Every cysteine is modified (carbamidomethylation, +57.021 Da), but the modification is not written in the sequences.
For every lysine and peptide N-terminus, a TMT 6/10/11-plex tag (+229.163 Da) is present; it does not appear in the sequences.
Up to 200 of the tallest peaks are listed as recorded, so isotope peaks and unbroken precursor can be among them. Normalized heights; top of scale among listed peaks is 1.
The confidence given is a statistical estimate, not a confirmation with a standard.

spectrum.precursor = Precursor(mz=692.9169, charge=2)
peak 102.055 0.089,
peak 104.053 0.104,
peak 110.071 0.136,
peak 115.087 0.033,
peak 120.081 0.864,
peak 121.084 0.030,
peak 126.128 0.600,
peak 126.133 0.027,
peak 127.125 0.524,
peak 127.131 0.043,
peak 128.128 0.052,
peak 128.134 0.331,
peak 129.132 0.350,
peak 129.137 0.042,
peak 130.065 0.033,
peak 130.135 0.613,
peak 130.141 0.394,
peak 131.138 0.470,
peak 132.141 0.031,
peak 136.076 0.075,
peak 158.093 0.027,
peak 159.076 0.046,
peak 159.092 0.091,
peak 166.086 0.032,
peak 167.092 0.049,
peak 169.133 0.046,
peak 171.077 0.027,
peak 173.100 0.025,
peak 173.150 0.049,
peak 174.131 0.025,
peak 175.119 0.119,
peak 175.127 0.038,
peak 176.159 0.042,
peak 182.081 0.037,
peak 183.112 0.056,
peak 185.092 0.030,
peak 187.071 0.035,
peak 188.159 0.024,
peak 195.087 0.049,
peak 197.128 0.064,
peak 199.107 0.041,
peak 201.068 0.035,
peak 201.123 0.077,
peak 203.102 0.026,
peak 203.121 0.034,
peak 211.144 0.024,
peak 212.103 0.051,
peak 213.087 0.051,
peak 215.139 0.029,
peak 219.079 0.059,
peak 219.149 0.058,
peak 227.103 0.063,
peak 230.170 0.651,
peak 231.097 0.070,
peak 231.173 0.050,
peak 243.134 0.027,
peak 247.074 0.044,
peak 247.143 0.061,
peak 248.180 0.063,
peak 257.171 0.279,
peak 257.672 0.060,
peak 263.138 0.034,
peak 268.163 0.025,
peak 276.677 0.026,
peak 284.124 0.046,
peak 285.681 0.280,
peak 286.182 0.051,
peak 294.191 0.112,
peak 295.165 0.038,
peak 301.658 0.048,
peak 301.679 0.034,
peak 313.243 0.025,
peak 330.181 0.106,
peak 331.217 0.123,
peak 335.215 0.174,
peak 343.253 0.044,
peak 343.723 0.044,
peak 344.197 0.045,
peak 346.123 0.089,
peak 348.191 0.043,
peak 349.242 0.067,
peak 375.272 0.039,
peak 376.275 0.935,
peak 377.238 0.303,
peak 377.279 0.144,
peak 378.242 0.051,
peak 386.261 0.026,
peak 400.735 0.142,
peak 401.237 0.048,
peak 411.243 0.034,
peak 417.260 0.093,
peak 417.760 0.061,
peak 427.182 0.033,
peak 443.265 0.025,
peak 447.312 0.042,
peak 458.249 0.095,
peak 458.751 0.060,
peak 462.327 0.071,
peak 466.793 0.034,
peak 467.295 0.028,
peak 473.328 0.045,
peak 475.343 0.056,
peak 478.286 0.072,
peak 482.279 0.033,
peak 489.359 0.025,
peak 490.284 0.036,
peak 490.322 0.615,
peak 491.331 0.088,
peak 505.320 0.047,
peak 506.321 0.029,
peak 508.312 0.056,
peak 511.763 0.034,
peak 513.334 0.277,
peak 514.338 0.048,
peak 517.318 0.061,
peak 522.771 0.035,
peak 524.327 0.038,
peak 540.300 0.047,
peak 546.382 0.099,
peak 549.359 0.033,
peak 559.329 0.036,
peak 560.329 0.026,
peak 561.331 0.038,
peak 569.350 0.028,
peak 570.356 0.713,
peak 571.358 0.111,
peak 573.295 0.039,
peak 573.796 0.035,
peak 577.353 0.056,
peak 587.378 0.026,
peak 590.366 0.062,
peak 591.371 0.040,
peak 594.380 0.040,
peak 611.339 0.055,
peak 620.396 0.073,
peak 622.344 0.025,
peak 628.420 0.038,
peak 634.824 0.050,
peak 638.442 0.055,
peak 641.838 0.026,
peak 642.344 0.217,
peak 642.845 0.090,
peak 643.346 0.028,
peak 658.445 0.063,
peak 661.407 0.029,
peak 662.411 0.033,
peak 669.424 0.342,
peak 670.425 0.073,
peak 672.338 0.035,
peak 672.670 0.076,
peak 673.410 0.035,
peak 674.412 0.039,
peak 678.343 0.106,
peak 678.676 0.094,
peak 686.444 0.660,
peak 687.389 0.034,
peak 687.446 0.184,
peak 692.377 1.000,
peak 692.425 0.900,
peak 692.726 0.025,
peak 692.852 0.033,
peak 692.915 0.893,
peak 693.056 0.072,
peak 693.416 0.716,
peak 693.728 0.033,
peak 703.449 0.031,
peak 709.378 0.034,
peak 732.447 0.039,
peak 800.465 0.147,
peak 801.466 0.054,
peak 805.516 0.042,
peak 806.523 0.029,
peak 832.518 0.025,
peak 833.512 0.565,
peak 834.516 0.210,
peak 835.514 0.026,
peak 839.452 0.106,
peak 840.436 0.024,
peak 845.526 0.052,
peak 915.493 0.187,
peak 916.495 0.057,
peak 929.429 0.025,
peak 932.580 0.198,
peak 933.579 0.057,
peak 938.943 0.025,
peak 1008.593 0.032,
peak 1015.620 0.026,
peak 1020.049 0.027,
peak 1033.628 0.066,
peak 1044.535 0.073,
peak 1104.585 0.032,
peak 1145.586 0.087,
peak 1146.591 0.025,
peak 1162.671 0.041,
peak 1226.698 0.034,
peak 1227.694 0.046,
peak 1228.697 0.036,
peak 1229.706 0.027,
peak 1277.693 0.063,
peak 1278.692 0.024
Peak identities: F immonium (120.081), F immonium 13C (121.084), tag reporter (126.128), tag reporter (126.133), tag reporter (127.125), tag reporter (127.131), tag reporter (128.128), tag reporter (128.134), tag reporter (129.132), tag reporter (129.137), tag reporter (130.135), tag reporter (130.141), tag reporter (131.138), tag reporter 13C (132.141), Y immonium (136.076), intact tag (230.170), intact tag 13C (231.173), int YAI (348.191), a_1 (349.242), y_1 (376.275), b_1 (377.238), y_1 13C (377.279), b_1 13C (378.242), y_2 (475.343), b_2 (540.300), y_3 (546.382), b_3 (611.339), y_4 (661.407), p²⁺ (692.915), p²⁺ 13C (693.416), b_5 (839.452), y_6 (845.526), y_7 (1008.593)
Proposed sequence: FYAIDAVK, probability 98%
PTMs: only the fixed ones; Formula: C61[13C]8H107N11[15N]2O16; Theoretical neutral mass: 1383.8168 Da; Error: +1.8 ppm; Intensity explained: 38%; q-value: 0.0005; From protein: Pyruvate:ferredoxin oxidoreductase (nifJ, A0ABX6NC80); Protein positions: 538-545

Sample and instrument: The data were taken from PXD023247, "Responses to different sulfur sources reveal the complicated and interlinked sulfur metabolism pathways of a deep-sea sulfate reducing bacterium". Material from Oceanidesulfovibrio marinus was analysed. Sample details: run type: fraction series; strain: CS1; material: cells. The sample was digested using trypsin. Run on Q Exactive Plus, fragmented with HCD.